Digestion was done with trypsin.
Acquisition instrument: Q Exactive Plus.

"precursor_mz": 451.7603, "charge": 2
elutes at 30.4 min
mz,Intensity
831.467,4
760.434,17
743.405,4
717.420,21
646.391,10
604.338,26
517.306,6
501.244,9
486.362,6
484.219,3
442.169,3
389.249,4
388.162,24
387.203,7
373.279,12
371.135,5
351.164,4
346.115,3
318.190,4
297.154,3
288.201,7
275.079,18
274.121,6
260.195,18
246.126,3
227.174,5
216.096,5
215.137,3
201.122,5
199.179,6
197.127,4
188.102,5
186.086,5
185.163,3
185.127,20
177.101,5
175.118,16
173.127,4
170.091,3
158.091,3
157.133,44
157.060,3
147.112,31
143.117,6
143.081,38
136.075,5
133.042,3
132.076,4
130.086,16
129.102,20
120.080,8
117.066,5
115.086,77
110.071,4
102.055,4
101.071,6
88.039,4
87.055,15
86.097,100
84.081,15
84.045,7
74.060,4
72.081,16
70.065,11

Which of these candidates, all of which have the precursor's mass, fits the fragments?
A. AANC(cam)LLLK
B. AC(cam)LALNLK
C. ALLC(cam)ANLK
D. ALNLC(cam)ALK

The answer is A. Looking at matched b and y ions, we get 8 for A, 3 for B, 4 for C and 5 for D.

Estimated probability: 0.99
Marked peaks: 84.081 imm K-NH3 | 86.097 imm L/I | 87.055 imm N | 115.086 a2 | 129.102 y1-H2O | 130.086 y1-NH3 | 133.042 imm C(cam) | 143.081 b2 | 147.112 y1 | 158.091 AN-CO internal | 186.086 AN internal | 199.179 LL-CO internal | 227.174 LL internal | 246.126 C(cam)L-CO internal | 260.195 y2 | 274.121 C(cam)L internal | 275.079 NC(cam) internal | 346.115 ANC(cam) internal | 373.279 y3 | 387.203 C(cam)LL internal | 388.162 NC(cam)L internal | 486.362 y4 | 501.244 NC(cam)LL internal | 646.391 y5 | 743.405 y6-NH3 | 760.434 y6 | 831.467 y7